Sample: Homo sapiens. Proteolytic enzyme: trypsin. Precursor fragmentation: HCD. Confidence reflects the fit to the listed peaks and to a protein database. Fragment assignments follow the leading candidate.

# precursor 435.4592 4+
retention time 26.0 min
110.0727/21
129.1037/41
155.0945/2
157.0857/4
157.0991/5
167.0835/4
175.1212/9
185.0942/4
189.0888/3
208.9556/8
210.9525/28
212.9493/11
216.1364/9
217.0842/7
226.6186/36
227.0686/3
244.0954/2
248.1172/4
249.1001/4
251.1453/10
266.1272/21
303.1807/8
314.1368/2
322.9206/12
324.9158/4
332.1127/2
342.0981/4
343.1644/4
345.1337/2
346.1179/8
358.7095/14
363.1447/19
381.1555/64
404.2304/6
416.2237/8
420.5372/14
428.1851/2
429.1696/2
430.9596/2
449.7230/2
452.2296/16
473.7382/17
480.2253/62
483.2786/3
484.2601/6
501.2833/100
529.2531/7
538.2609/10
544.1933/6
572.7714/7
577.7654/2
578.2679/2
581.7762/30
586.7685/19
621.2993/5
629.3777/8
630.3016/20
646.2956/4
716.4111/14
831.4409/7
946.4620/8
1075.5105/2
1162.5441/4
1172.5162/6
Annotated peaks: 110.0727 [imm. H], 157.0991 [int PS-CO], 167.0835 [int PS-H2O], 175.1212 [y1+], 185.0942 [int PS], 189.0888 [int SQ[Deamidated]-CO], 216.1364 [int SK], 217.0842 [int SQ[Deamidated]], 244.0954 [int QD], 248.1172 [b2-H2O+], 249.1001 [b2-NH3+], 251.1453 [y4++], 266.1272 [b2+], 303.1807 [y2+], 314.1368 [int PSQ[Deamidated]], 332.1127 [int SQ[Deamidated]D], 343.1644 [int QDV], 358.7095 [y6++], 363.1447 [b3-H2O+], 381.1555 [b3+], 404.2304 [y3+], 416.2237 [y7++], 420.5372 [y11+++], 430.9596 [precursor-H2O++++], 452.2296 [a4+], 473.7382 [y8++], 480.2253 [b4+], 484.2601 [y4-NH3+], 501.2833 [y4+], 529.2531 [y9-H2O++], 538.2609 [y9++], 544.1933 [int PSQ[Deamidated]DD], 572.7714 [y10-H2O++], 581.7762 [y10++], 621.2993 [y11-H2O++], 629.3777 [y5+], 630.3016 [y11++], 646.2956 [b6-H2O+], 716.4111 [y6+], 831.4409 [y7+], 946.4620 [y8+], 1075.5105 [y9+], 1162.5441 [y10+]
Leading candidate: HQDVPSQ[Deamidated]DDSKPTQR
Confidence: 99%
Alternatives: n/a
Modifications: deamidation on Q7
Elemental formula: C70H111N23O29
Calculated monoisotopic mass: 1737.7918 Da
Error: +9.1 ppm
Share of listed intensity explained: 74%
Protein's organism: Homo sapiens
Order not shown by the fragments: H1-Q2